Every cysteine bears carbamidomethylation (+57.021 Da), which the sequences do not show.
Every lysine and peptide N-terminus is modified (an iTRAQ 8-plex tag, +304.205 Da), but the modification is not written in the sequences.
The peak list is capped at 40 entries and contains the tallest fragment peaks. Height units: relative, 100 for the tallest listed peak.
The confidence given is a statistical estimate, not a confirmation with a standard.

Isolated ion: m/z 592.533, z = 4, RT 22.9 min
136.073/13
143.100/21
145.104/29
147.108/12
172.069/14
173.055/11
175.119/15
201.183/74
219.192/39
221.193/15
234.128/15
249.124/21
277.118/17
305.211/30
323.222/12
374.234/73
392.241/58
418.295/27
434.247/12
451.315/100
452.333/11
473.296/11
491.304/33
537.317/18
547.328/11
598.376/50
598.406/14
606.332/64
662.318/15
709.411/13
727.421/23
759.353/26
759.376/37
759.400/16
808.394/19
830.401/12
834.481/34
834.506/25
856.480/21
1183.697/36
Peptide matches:
- SVDSDGDGNVNFEEFK (prob. 0.99)
Molecular formula: C88[13C]14H155N25[15N]2O37
Monoisotopic mass: 2366.1488 Da
Neutral mass: 2366.103 Da
Residues whose order the peaks leave open: S4-D5, G6-F12
Fragment assignments: 305.211 = cleaved tag | 392.241 = b1 | 451.315 = y1 | 473.296 = b2-18 | 491.304 = b2 | 598.376 = y2 | 606.332 = b3 | 709.411 = y3-18 | 727.421 = y3 | 808.394 = b5 | 856.480 = y4

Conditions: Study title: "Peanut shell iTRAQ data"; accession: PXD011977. The origin of the sample is Arachis hypogaea. The sample: run type: fraction series; material: shell; extract: high-pH reversed-phase peptide fraction; itraq channels: mixed treatment conditions. The digestion used trypsin. Instrument for these spectra: TripleTOF 5600.